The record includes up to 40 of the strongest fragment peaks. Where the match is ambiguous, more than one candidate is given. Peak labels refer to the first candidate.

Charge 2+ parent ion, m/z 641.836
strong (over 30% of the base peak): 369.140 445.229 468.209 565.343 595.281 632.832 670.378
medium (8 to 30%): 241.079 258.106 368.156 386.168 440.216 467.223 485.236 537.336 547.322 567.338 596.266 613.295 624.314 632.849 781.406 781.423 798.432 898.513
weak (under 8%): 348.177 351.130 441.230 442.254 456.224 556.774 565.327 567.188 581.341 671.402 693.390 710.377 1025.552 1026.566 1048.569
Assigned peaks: 348.177 y3 +LES | 445.229 y4 +P | 670.378 y6 +PK | 798.432 y7 +Q | 1025.552 y9 +QV | 258.106 b2 +QE | 386.168 b3 +Q | 485.236 b4 +V | 613.295 b5 +Q | 1048.569 b9 | 781.406 y7-NH3 | 241.079 b2-NH3 | 368.156 b3-H2O | 369.140 b3-NH3 | 467.223 b4-H2O | 468.209 b4-NH3 | 595.281 b5-H2O | 596.266 b5-NH3 | 632.832 p-H2O++
Suggested sequence: QEQVQPKPLES
Chance of being right: 0.99
Runners-up: none
Modified residues: none; Formula: C55H91N15O20; Calculated mass: 1281.6565 Da; Matched intensity: 74%; Bonds covered: 7 of 10; Organism: Mus musculus; Neutral mass: 1281.657 Da

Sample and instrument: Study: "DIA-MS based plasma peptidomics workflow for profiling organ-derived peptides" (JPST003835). Derived from Mus musculus. The peptides were not produced by a protease digestion step. What were the spectra measured on? timsTOF HT.